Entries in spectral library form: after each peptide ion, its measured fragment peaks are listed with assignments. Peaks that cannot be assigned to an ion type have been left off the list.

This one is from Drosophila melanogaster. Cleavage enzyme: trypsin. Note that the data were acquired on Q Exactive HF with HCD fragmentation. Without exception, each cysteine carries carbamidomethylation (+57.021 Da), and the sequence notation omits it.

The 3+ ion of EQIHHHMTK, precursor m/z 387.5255
84.045	49	imm. E-H2O
84.082	79	imm. K-NH3
86.097	76	imm. L/I
102.056	19	a1
104.053	10	imm. M
110.072	100	imm. H
129.103	53	y1-H2O
130.086	29	y1-NH3
147.113	38	y1
230.150	5	y2-H2O
240.098	20	b2-H2O
248.160	12	y2
251.151	13	IH internal
258.633	10	y4++
269.106	11	HM internal
275.126	21	HH internal
327.164	10	y5++
379.199	18	y3
381.525	15	prec-H2O+++
395.693	27	y6++
490.239	10	b4-H2O
516.261	12	y4
653.318	16	y5
ID confidence: almost certain

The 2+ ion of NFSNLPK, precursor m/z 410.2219
70.066	95	imm. P
84.082	27	imm. K-NH3
86.097	76	imm. L/I
87.056	30	a1
120.081	68	imm. F
129.102	40	y1-H2O
130.086	15	y1-NH3
147.113	40	y1
226.155	17	y2-H2O
234.124	44	a2
244.165	100	y2
471.290	8	y4
558.321	24	y5
ID confidence: highly likely

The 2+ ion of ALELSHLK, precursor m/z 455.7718
84.045	9	imm. E-H2O
84.081	16	imm. K-NH3
86.097	84	imm. L/I
102.056	10	imm. E
110.072	8	imm. H
129.102	27	y1-H2O
130.087	7	y1-NH3
147.113	22	y1
157.134	100	a2
185.129	29	b2
314.171	5	b3
338.181	11	LSH internal
354.704	9	y6-H2O++
397.255	7	y3
467.224	7	ELSH internal
484.289	14	y4
597.372	16	y5
708.403	7	y6-H2O
726.417	18	y6
ID confidence: almost certain

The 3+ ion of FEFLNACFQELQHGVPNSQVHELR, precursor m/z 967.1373
233.164	12	FL-CO internal
249.124	39	a2
261.158	4	FL internal
277.118	82	b2
288.202	9	y2
375.201	8	FLN internal
424.186	36	b3
540.282	8	y9++
554.304	9	y4
686.852	7	y12++
868.460	7	y7
927.473	4	y16-NH3++
1009.517	15	y17++
1079.561	100	y9
1089.528	19	y18++
1125.057	19	y19++
1173.556	9	b20++
1182.077	39	y20++
1235.654	39	y11
1238.608	11	y21++
1312.143	9	y22++
1372.714	22	y12
1500.749	11	y13
ID confidence: almost certain

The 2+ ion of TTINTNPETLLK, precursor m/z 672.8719
129.102	97	y1-H2O
130.086	73	y1-NH3
147.113	57	y1
175.106	50	a2
185.092	53	b2-H2O
200.139	37	IN-CO internal
203.103	69	b2
216.098	21	NT internal
228.134	32	IN internal
260.197	25	y2
298.176	66	b3-H2O
474.331	22	y4
700.422	100	y6
814.468	40	y7
915.506	69	y8
1012.539	31	y9-NH3
1029.560	82	y9
1142.645	37	y10
ID confidence: almost certain

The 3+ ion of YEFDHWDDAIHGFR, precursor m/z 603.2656
136.076	100	imm. Y
158.092	10	y1-NH3
175.119	61	y1
225.097	28	DH-CO internal
253.093	18	DH internal
258.637	46	y4++
265.118	48	a2
293.112	24	b2
379.210	59	y3
400.159	10	FDH internal
499.241	9	y4-NH3
516.269	76	y4
627.293	15	y10++
629.353	8	y5
700.384	20	y6
815.415	16	y7
930.434	26	y8
1116.526	35	y9
1179.429	10	b9
ID confidence: almost certain